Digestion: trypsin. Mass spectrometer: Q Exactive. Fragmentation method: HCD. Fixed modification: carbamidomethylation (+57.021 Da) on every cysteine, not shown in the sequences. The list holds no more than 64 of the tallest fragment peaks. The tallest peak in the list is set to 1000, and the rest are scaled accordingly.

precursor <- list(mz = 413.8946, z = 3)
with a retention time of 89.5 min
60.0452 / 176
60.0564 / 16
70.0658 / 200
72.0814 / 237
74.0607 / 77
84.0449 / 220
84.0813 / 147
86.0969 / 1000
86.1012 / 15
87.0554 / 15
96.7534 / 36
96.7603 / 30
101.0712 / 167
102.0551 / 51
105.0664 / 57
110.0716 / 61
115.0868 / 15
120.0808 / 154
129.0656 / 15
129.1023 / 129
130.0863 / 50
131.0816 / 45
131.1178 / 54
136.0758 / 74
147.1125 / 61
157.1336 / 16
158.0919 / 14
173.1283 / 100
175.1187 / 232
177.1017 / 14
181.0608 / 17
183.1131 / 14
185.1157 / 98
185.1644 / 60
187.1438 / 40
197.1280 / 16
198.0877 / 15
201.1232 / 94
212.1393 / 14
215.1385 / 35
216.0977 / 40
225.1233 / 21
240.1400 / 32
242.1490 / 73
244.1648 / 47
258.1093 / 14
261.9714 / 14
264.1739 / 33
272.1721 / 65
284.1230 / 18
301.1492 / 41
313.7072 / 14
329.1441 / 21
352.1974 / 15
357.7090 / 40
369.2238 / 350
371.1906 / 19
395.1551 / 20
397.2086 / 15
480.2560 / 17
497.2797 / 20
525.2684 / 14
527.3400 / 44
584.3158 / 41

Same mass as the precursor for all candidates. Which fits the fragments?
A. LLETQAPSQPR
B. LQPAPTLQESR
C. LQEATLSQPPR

C. The b and y ions that match come to 3 for A, 2 for B and 8 for C.

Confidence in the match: 99%
Annotated peaks: y(1) at 175.1187, y(2) at 272.1721, y(3) at 369.2238, y(3)^2+ at 185.1157, y(4) at 497.2797, y(5) at 584.3158, b(2) at 242.1490, b(3) at 371.1906, y(1)-NH3 at 158.0919, y(3)-NH3 at 352.1974, y(4)-NH3 at 480.2560, b(2)-NH3 at 225.1233, b(5)-H2O at 525.2684, internal LS-CO at 173.1283, internal LS-H2O at 183.1131, internal TL-CO at 187.1438, internal TL-H2O at 197.1280, internal SQ-H2O at 198.0877, internal LS at 201.1232, internal TL at 215.1385, internal SQ at 216.0977, internal QE at 258.1093, internal QEA at 329.1441, Imm-S at 60.0452, Imm-P at 70.0658, Imm-T at 74.0607, Imm-E-H2O at 84.0449, Imm-L/I at 86.0969, Imm-Q at 101.0712, Imm-E at 102.0551